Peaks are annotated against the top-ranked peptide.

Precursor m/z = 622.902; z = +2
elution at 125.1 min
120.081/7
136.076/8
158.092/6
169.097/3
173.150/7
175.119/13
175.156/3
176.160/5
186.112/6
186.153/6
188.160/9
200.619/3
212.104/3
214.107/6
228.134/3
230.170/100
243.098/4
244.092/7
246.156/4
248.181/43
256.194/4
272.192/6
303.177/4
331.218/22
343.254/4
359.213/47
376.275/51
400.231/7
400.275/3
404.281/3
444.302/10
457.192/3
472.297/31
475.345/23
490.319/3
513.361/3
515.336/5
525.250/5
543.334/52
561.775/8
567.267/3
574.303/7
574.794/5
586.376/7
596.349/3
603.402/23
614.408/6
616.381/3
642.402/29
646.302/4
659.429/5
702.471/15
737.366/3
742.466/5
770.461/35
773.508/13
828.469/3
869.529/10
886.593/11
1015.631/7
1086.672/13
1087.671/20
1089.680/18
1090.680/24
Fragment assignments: 376.275: y1 +K[TMT6plex], 475.345: y2 +V, 603.402: y3 +Q, 702.471: y4 +V, 773.508: y5 +A, 886.593: y6 +L, 359.213: b1 +[TMT6plex]-E, 472.297: b2 +L, 543.334: b3 +A, 642.402: b4 +V, 770.461: b5 +Q, 869.529: b6 +V, 586.376: y3-NH3, 331.218: a1, 444.302: a2, 515.336: a3, 614.408: a4, 742.466: a5, 228.134: int. VQ, 230.170: tag ion
Suggested sequence: [TMT6plex]-ELAVQVK[TMT6plex] (0.99)
Modifications: a TMT 6/10/11-plex tag on the N-terminus and a TMT 6/10/11-plex tag on K7
Formula: C51[13C]8H103N11[15N]2O15
Calculated mass: 1243.7906 Da
Backbone bonds with an ion: 6 of 6
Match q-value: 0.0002
Protein: ATP-dependent RNA helicase DDX24 (DDX24, Q9GZR7)
Order not fixed by the main ion series: none

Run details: Species sampled: Homo sapiens. The sample: material: lung tissue; clinical group: never-smoker lung adenocarcinoma without EGFR or ALK alteration; extract: tryptic peptides, high-pH reversed-phase fraction, global proteome; fraction: 1. The peptides result from digestion with trypsin. Peptides were fragmented with HCD and the spectra were recorded on Q Exactive.